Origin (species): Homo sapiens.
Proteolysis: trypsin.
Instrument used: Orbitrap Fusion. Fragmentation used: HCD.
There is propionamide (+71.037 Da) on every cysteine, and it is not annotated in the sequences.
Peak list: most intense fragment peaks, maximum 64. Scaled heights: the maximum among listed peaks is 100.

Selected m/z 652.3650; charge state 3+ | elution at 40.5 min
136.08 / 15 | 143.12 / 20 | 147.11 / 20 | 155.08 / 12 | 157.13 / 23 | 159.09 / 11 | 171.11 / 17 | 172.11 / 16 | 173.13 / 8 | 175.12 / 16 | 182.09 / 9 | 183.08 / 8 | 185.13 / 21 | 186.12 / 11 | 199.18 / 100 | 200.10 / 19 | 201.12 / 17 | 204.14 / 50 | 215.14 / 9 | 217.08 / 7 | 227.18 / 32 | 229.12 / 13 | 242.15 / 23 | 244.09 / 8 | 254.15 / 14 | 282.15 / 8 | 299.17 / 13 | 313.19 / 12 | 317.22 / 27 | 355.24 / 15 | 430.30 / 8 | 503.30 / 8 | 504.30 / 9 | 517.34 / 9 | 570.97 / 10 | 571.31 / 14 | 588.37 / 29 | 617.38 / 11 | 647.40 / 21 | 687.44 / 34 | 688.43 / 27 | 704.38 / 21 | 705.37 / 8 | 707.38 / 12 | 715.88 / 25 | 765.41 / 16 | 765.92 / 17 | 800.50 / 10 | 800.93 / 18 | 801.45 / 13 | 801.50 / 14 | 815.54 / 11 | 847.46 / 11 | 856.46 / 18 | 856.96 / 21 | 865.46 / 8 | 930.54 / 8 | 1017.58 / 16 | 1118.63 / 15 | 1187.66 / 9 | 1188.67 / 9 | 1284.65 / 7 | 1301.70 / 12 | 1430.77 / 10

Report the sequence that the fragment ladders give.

The precursor at m/z 652.3650 with charge 3+ has a neutral mass of 1954.073 Da.

Starting from water plus a proton (19.018), the y series reads from the C-terminus:
y1 147.11: +128.09 = K
y2 204.14: +57.03 = G
y3 317.22: +113.08 = L/I
y4 430.30: +113.08 = L/I
y5 517.34: +87.04 = S
y6 588.37: +71.03 = A
y7 687.44: +99.07 = V
y8 815.54: +128.10 = K
y? 1187.66: +372.12 = a gap (residues unknown)
y? 1301.70: +114.04 = N
From the final y ion to the full peptide (MH+): 653.38 = a gap (residues unknown)

Take a proton (1.007) as the start and read the b series from the N-terminus:
b2 227.18: +226.17 = a gap consistent with L/I + L/I
b3 355.24: +128.06 = Q

Joining the ladders at b 355.24 and y 1301.70: 299.15 = a gap consistent with L/I + W

That gives (226.17 Da)Q(299.15 Da)N(372.12 Da)KVASLLGK; these steps do not settle the rest. I and L are not distinguished.

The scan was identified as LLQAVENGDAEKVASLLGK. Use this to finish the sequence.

The gap of 226.17 is LL, calculated 226.168.
The gap of 299.15 is AVE, calculated 299.148.
The gap of 372.12 is GDAE, calculated 372.128.
Total: 1954.074 Da calculated, 1954.073 Da from the precursor.

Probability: 99%
Peak identities: 147.11 y1; 204.14 y2; 317.22 y3; 430.30 y4; 517.34 y5; 588.37 y6; 687.44 y7; 815.54 y8; 1187.66 y12; 1301.70 y13; 1430.77 y14; 715.88 y14(2+); 765.41 y15(2+); 800.93 y16(2+); 227.18 b2; 355.24 b3; 186.12 y2-18; 707.38 y14-17(2+); 856.46 y17-17(2+); 199.18 a2; 143.12 int AV-28; 171.11 int AV; 172.11 int QA-28; 173.13 int SL-28; 200.10 int QA; 201.12 int SL; 229.12 int VE; 242.15 int LQ; 244.09 int EN; 299.17 int QAV; 313.19 int LQA; 765.92 y15(2+) isotope; 856.96 y17-17(2+) isotope; 1188.67 y12 isotope